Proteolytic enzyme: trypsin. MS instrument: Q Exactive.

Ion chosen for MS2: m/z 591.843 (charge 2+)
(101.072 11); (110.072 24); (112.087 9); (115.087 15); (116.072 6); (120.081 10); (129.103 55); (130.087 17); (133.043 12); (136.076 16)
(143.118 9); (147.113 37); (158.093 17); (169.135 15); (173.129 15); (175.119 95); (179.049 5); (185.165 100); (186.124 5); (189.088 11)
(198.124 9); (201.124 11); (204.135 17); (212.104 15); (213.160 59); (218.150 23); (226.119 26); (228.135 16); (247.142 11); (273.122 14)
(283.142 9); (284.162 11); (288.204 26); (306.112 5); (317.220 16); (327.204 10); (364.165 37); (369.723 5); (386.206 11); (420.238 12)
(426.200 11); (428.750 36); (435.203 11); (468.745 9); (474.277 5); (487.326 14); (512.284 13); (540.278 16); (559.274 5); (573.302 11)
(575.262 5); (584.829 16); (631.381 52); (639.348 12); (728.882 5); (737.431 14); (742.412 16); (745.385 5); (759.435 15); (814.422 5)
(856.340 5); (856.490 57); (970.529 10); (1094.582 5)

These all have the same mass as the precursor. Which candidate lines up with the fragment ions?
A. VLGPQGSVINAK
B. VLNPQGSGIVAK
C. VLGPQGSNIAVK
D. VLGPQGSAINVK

Choice B (VLNPQGSGIVAK). Matched b and y ions by option: 6 for A, 11 for B, 6 for C and 5 for D.

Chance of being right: 0.99
Matched peaks: Q immonium = 101.072, y1-H2O+ = 129.103, y1-NH3+ = 130.087, y1+ = 147.113, a2+ = 185.165, PQ-CO internal = 198.124, y2-NH3+ = 201.124, NP internal = 212.104, b2+ = 213.160, y2+ = 218.150, PQ internal = 226.119, LN internal = 228.135, QGS internal = 273.122, PQG internal = 283.142, y3+ = 317.220, b3+ = 327.204, y9-NH3++ = 420.238, y9++ = 428.750, y5+ = 487.326, PQGSGI internal = 540.278, y7+ = 631.381, y8-NH3+ = 742.412, y8+ = 759.435, y9+ = 856.490, y10+ = 970.529